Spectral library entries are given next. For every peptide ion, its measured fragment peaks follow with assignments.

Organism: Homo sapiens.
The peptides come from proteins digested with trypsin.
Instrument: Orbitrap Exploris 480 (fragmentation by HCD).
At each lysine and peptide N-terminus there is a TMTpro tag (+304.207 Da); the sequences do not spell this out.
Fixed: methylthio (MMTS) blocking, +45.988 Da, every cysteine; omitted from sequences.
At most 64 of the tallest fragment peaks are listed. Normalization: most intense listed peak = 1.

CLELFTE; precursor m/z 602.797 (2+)
pk 120.08 1.00 [Imm-F]; pk 696.34 0.79 [b3]; pk 567.30 0.26 [b2]; pk 249.11 0.22 [y2]; pk 617.25 0.18; pk 148.06 0.16 [y1]; pk 112.54 0.14; pk 477.34 0.14
pk 329.53 0.14; pk 136.08 0.12; pk 879.38 0.12; pk 226.67 0.12; pk 213.68 0.12; pk 561.01 0.12; pk 305.21 0.11 [cleaved tag]; pk 219.11 0.11
pk 317.43 0.11; pk 212.40 0.11; pk 116.77 0.10
Estimated probability: 90%